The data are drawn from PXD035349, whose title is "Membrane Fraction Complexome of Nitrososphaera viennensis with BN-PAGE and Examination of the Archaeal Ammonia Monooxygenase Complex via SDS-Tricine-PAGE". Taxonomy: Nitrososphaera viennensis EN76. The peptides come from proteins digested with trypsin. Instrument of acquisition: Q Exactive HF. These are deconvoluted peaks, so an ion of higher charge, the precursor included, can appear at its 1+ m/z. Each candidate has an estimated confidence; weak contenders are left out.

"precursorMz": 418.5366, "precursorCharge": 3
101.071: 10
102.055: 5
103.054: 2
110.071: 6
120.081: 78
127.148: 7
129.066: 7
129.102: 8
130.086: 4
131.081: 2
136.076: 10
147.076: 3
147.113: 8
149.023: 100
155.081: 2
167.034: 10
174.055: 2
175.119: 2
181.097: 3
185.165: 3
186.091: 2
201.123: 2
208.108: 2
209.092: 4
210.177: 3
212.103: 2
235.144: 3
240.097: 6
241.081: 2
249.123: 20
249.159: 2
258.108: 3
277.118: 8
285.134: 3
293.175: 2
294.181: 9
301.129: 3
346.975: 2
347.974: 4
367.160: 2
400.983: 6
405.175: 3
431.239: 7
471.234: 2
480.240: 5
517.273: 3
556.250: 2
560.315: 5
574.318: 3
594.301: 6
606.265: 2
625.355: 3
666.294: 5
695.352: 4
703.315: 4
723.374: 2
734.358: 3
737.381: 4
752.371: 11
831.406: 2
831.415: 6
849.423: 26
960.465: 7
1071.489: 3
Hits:
1) FEQPGTYHFK (99%)
Calculated mass: 1252.5877 Da
Precursor error: +0.2 ppm
Cleavages seen: 8 of 9
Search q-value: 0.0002
Source protein: Uncharacterized protein (NVIE_012040, A0A060HIU4)
Location: 102-111
Precursor neutral mass: 1252.588 Da
Order not fixed by the main ion series: F1-E2
Assigned peaks: 147.11 is y1+ +K | 294.18 is y2+ +F | 431.24 is y3+ +H | 594.30 is y4+ +Y | 695.35 is y5+ +T | 752.37 is y6+ +G | 849.42 is y7+ +P | 277.12 is b2+ +FE | 405.18 is b3+ +Q | 129.10 is y1-H2O+ | 130.09 is y1-NH3+ | 734.36 is y6-H2O+ | 831.42 is y7-H2O+ | 480.24 is y8-H2O++ | 249.12 is a2+ | 155.08 is int(PG) | 240.10 is int(EQ-H2O) | 258.11 is int(EQ) | 285.13 is int(HF) | 301.13 is int(YH) | 556.25 is int(PGTYH) | 703.32 is int(PGTYHF) | 101.07 is immonium Q | 102.06 is immonium E | 110.07 is immonium H | 120.08 is immonium F | 136.08 is immonium Y